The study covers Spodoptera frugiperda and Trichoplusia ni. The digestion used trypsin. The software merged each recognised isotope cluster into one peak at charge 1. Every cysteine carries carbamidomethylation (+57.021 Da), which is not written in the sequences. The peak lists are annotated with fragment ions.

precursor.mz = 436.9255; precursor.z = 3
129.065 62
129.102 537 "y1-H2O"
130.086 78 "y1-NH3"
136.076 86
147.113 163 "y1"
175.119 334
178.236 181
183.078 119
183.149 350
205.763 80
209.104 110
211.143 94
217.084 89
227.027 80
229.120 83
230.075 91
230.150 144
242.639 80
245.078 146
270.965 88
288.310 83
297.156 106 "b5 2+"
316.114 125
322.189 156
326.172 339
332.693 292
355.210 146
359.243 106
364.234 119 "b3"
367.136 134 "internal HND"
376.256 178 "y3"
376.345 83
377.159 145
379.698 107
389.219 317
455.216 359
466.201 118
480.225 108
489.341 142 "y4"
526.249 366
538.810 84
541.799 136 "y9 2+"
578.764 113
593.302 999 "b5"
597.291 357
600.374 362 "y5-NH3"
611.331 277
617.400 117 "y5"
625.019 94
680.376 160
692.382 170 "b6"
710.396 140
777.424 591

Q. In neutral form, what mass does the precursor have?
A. 1307.755 Da, i.e. (m/z − 1.00728) × 3.

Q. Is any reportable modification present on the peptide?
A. Nope.

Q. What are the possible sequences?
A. LLHNDVQITKK
Confidence: very strong, 99%

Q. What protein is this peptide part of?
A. Phospholipid phosphatase 6 isoform X1 (LOC113492908, A0A7E5VDQ6, Trichoplusia ni), residues 23 to 33.

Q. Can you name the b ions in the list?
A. b3, b5 and b6.

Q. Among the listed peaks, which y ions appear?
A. y1, y3, y4, y5 and y9.